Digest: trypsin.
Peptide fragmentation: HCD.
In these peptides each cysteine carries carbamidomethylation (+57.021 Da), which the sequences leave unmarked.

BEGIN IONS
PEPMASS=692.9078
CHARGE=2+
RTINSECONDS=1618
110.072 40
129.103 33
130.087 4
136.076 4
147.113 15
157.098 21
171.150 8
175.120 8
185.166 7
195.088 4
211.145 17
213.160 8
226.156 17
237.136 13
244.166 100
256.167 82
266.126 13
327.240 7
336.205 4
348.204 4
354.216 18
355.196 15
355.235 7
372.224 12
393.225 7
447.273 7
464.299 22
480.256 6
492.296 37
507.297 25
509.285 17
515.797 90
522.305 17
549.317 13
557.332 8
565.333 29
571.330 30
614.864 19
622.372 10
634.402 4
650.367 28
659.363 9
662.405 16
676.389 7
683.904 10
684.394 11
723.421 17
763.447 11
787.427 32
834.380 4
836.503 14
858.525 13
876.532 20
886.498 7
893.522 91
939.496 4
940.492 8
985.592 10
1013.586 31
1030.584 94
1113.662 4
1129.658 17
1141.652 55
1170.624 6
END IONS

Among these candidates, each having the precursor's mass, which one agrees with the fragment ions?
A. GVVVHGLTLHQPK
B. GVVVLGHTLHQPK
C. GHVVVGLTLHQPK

Answer: A
Matched b and y ion counts: 25 for A, 21 for B and 19 for C.

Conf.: 0.99
Peak labels: y1 at 147.113 | y2 at 244.166 | y3 at 372.224 | y4 at 509.285 | y5 at 622.372 | y6 at 723.421 | y7 at 836.503 | y8 at 893.522 | y9 at 1030.584 | y9 2+ at 515.797 | y10 at 1129.658 | y10 2+ at 565.333 | y11 2+ at 614.864 | b2 at 157.098 | b3 at 256.167 | b4 at 355.235 | b5 at 492.296 | b6 at 549.317 | b7 at 662.405 | b8 at 763.447 | b9 at 876.532 | b10 at 1013.586 | b10 2+ at 507.297 | b11 at 1141.652 | b11 2+ at 571.330 | y1-NH3 at 130.087 | y2-H2O at 226.156 | y3-H2O at 354.216 | y3-NH3 at 355.196 | b9-H2O at 858.525 | a2 at 129.103 | a4 at 327.240 | a5 at 464.299 | a7 at 634.402 | a10 at 985.592 | a11 at 1113.662 | prec-H2O 2+ at 683.904 | prec-NH3 2+ at 684.394 | internal HG at 195.088 | internal VH at 237.136 | internal HQ at 266.126 | internal VVH at 336.205 | internal VVHG at 393.225 | internal TLHQ at 480.256 | imm H at 110.072